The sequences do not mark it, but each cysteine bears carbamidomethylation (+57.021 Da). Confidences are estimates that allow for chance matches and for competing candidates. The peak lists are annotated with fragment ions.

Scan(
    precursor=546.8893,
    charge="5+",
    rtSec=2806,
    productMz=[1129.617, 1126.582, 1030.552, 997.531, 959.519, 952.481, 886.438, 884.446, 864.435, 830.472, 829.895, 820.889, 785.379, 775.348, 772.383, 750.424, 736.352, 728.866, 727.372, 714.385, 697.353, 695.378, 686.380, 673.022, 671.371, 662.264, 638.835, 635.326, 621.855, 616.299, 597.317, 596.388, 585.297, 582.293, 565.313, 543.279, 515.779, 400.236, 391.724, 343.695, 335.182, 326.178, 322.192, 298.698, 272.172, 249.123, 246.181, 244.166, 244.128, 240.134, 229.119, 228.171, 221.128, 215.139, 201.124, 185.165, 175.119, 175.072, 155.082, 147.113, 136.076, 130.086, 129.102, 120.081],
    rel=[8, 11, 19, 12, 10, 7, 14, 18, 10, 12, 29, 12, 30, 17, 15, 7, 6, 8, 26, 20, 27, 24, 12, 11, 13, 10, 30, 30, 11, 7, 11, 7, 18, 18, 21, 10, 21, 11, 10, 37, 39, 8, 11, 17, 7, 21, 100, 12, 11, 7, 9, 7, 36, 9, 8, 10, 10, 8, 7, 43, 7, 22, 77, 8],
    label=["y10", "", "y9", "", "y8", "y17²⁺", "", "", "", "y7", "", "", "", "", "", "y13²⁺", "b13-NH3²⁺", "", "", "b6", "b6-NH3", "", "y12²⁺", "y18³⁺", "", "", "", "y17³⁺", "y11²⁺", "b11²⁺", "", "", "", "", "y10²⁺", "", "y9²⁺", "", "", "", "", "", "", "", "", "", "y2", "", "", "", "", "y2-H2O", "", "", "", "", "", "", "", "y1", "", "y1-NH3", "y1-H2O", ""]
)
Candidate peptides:
- (carb)-KKEEGVIDSSDKEIVAEAERLDVK - 90%
Elemental formula: C115H196N32O44; Calculated mass: 2729.4083 Da; Bond coverage: 11 of 23; Protein: Eukaryotic translation initiation factor 5 (EIF5, P55010); Position in protein: 250-273; Precursor neutral mass: 2729.410 Da

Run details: The sample was taken from Homo sapiens. Recorded for this sample: clinical group: histologically normal; time: fetal; material: testis; extract: basic reversed-phase peptide fractionation; method: basic reversed-phase fractionation, LTQ Orbitrap Elite; fraction: 09. The digesting enzyme was trypsin. Fragmentation by HCD.